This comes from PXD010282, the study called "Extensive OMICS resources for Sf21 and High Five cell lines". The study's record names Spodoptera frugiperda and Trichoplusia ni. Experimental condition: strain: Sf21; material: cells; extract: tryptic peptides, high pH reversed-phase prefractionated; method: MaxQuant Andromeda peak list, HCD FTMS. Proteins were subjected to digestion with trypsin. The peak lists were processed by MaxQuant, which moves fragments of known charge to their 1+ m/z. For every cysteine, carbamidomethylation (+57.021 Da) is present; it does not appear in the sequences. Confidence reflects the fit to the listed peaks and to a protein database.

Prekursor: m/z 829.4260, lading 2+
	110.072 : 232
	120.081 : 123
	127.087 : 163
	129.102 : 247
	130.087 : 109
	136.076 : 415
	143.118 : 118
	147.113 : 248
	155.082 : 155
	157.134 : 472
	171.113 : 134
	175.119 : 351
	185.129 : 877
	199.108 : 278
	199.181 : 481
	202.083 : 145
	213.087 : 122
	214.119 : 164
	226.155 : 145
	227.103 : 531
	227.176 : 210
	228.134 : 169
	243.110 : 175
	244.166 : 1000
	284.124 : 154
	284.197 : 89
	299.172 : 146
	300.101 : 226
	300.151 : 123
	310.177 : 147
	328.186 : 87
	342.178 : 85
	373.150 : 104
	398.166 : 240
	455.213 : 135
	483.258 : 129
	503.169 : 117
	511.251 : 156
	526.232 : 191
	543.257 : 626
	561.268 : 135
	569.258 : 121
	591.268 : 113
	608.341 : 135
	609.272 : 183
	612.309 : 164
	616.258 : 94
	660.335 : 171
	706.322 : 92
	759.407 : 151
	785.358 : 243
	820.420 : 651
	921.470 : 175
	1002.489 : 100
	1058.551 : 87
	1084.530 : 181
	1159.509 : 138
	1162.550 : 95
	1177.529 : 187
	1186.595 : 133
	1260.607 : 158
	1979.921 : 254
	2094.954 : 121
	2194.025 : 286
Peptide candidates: {"IAVNSDADIVVW(+15.99)DPK": "likely"}
Labelled peaks: 129.102: y1-H2O; 130.087: y1-NH3; 147.113: y1; 157.134: a2; 185.129: b2; 226.155: y2-H2O; 244.166: y2; 284.197: b3; 328.186: int(DIV); 543.257: y4-H2O; 561.268: y4; 660.335: y5; 759.407: y6; 820.420: precursor-H2O++; 1058.551: y9; 1260.607: y11